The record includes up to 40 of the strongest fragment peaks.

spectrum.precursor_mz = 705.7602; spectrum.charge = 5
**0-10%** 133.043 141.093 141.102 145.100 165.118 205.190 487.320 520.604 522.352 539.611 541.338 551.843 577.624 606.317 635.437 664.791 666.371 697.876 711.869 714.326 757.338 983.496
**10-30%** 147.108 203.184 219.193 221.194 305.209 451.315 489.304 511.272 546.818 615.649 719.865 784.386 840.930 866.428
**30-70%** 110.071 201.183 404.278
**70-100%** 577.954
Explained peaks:
451.315 → y1 +K(itraq8)
522.352 → y2 +A
635.437 → y3 +L
489.304 → y6++ +RAD
546.818 → y7++ +D
719.865 → y10++ +C(cam)AD
784.386 → y11++ +E
840.930 → y12++ +L
983.496 → y15++ +GDL
404.278 → b1 +(itraq8)-V
541.338 → b2 +H
487.320 → b3++ +K(itraq8)
551.843 → b4++ +E
711.869 → b6++ +C(cam)C(cam)
520.604 → b7+++ +H
539.611 → b8+++ +G
866.428 → b9++ +D
577.954 → b9+++
615.649 → b10+++ +L
110.071 → Imm-H
133.043 → Imm-C(cam)
305.209 → cleaved tag
Proposed peptide: (itraq8)-VHK(itraq8)EC(cam)C(cam)HGDLLEC(cam)ADDRADLAK(itraq8)
Confidence: very strong
Molecular formula: C126[13C]21H242N43[15N]3O47S3
Theoretical neutral mass: 3523.7738 Da
Precursor mass error: -2.6 ppm
Cleavages seen: 16 of 21
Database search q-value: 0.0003
Residues whose order the peaks leave open: C13-D15, R17-D19

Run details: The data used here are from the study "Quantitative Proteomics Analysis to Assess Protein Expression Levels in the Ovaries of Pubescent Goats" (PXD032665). Derived from Capra hircus. Conditions of this sample: strain: Anhui white goat; material: ovary; itraq mix: prepubertal and pubertal ovaries. The digestion used trypsin. The mass spectrometer was Q Exactive HF.